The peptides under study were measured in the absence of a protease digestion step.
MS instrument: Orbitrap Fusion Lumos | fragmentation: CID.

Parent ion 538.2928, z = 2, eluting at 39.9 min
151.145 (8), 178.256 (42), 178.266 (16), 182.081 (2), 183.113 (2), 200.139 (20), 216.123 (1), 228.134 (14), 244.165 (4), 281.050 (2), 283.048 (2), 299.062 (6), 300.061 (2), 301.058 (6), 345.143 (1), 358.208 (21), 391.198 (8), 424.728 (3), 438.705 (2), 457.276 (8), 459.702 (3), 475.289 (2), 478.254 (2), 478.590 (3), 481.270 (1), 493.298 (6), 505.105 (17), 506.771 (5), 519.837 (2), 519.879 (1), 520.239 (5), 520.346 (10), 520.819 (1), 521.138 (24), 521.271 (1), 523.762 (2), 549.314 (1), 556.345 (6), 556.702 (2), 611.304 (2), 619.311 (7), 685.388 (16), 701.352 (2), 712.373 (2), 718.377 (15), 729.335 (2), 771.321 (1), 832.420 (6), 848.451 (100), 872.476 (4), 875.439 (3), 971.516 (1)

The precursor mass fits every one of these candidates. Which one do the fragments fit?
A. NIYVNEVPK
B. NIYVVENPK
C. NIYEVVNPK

NIYEVVNPK (C).

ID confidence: almost certain
Fragment assignments: a2 at 200.139 | b2 at 228.134 | y2 at 244.165 | y3 at 358.208 | b3 at 391.198 | y7^2 at 424.728 | y4 at 457.276 | y8^2 at 481.270 | b4 at 520.239 | y5 at 556.345 | b5 at 619.311 | y6 at 685.388 | b6-17 at 701.352 | b6 at 718.377 | b7 at 832.420 | y7 at 848.451